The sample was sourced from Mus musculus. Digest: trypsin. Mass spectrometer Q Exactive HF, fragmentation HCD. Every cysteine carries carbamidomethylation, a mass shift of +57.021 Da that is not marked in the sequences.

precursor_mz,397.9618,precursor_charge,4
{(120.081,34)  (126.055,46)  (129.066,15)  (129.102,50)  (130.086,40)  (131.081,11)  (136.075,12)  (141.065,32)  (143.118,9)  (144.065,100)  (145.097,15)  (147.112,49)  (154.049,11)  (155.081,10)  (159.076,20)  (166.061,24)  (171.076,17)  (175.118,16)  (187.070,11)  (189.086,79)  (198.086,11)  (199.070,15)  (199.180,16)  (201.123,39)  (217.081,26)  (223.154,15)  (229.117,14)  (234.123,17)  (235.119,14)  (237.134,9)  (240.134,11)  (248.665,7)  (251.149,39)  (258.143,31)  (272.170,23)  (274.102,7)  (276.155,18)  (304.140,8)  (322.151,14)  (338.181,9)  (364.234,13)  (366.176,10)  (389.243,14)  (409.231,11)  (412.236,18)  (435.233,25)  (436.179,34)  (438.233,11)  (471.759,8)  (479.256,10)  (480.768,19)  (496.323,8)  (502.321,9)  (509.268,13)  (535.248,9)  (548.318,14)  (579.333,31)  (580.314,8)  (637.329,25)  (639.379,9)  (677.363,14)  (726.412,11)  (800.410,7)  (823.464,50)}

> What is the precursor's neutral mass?
Subtract 1.00728 from the m/z and multiply the result by 4: 1587.818 Da.

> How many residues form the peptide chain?
14 residues long.

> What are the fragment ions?
mz,ion
189.086,a2
823.464,y7
129.102,y1-H2O
147.112,y1
130.086,y1-NH3
258.143,y2-H2O
217.081,b2
435.233,internal IHPS
480.768,y8^2
276.155,y2
412.236,y7^2
199.070,b2-H2O
677.363,internal PSHLIE
548.318,internal PSHLI
322.151,internal HPS
364.234,internal LIH
726.412,y6
479.256,internal DLIH
338.181,internal SHL
502.321,y4
639.379,y5
304.140,internal HPS-H2O
471.759,y8-H2O^2

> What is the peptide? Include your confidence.
DTADLIHPSHLIEK [99%]

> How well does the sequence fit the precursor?
Error -4.8 ppm vs. calculated m/z 397.9637.